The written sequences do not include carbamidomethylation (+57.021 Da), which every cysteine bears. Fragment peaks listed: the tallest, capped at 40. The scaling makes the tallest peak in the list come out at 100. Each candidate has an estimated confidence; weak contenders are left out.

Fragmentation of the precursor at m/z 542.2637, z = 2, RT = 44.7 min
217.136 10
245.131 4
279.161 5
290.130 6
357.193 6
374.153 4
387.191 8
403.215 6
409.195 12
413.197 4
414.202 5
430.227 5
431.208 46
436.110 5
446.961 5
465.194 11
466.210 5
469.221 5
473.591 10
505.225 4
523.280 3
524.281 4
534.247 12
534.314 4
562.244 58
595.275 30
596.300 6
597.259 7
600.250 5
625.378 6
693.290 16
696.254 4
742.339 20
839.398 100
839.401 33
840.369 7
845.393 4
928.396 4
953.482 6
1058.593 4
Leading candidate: MLPFWMMK
Probability correct: 0.99
Competing matches: none close
PTMs: none | Formula: C52H78N10O9S3 | Precursor mass error: +1.2 ppm | Share of listed intensity explained: 50% | Bond coverage: 4 of 7 | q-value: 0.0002 | Source protein: Bacterial ceramide synthase (bcerS, A0A0H3C8X0) | Residues: 329-336 | Protein's organism: Caulobacter vibrioides | Precursor neutral mass: 1082.513 Da | Stretches of unproven order: M1-L2, M6-K8
Annotation: a(2) (217.136) | b(2) (245.131) | y(3) (409.195) | PFW internal (431.208) | FWM internal (465.194) | y(4) (595.275) | PFWMM internal (693.290) | y(5) (742.339) | y(6) (839.398)

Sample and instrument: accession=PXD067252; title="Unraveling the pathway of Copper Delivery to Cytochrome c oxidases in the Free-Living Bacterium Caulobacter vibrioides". Taxonomy: Caulobacter vibrioides NA1000. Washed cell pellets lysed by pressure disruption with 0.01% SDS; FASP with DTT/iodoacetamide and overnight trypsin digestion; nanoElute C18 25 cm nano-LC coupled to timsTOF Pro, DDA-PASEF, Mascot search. Experimental condition: strain: NA1000; material: whole cells. The proteins had been digested by trypsin. MS used: timsTOF Pro.